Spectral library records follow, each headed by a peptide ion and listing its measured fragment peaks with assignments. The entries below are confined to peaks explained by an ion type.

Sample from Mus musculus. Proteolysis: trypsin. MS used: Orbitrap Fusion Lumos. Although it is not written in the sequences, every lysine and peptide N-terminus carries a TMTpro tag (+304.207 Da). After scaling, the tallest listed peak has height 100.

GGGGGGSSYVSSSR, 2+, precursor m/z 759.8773
112.086	17	imm. R-NH3
136.075	67	imm. Y
158.092	24	y1-NH3
175.118	100	y1
245.124	36	y2-NH3
262.150	26	y2
305.213	27	whole tag
332.157	15	y3-NH3
334.240	17	a1
362.235	38	b1
419.255	22	b2
436.213	33	y4
535.281	28	y5
734.373	28	b7
785.377	24	y7
803.391	41	b8-H2O
821.405	67	b8
872.406	14	y8
929.429	16	y9
956.471	32	a9
984.466	57	b9
986.451	19	y10
1043.469	21	y11
1083.538	25	b10
1100.493	24	y12
1157.519	32	y13
Confidence in the match: 99%

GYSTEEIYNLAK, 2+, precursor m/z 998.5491
136.075	9	imm. Y
278.113	6	internal-YN
305.214	28	whole tag
362.235	23	b1
391.195	4	internal-IYN
451.319	65	y1
497.304	14	a2
522.357	53	y2
525.299	21	b2
594.318	3	b3-H2O
612.331	20	b3
635.440	28	y3
685.385	7	a4
695.369	9	b4-H2O
713.378	18	b4
732.459	7	y4-NH3
749.484	29	y4
814.426	8	a5
824.412	3	b5-H2O
842.420	33	b5
912.546	33	y5
943.467	16	a6
953.446	4	b6-H2O
971.462	100	b6
1025.629	10	y6
1056.550	12	a7
1084.546	71	b7
1154.673	6	y7
1219.612	7	a8
1247.611	33	b8
1283.720	6	y8
1361.654	43	b9
1446.734	4	a10
1471.800	5	y10
1474.740	21	b10
1545.775	8	b11
Confidence in the match: 99%

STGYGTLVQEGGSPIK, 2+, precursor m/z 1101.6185
305.214	25	whole tag
364.251	5	a1
392.246	35	b1
451.320	100	y1
465.300	5	a2
475.284	3	b2-H2O
493.294	16	b2
550.315	21	b3
564.404	6	y2
661.456	98	y3
685.384	18	a4
713.379	35	b4
748.488	19	y4
770.400	16	b5
805.509	13	y5
843.452	10	a6
853.439	10	b6-H2O
862.532	38	y6
871.448	47	b6
956.536	11	a7
966.521	16	b7-H2O
973.562	4	y7-H2O
984.531	45	b7
991.573	19	y7
1065.585	4	b8-H2O
1119.631	18	y8
1211.656	15	b9
1218.700	9	y9
1331.784	2	y10
1340.700	12	b10
1397.718	3	b11
1454.740	6	b12
1489.860	4	y12
1513.778	4	a13
1523.756	3	b13-H2O
1541.774	9	b13
1751.911	3	b15
Confidence in the match: 99%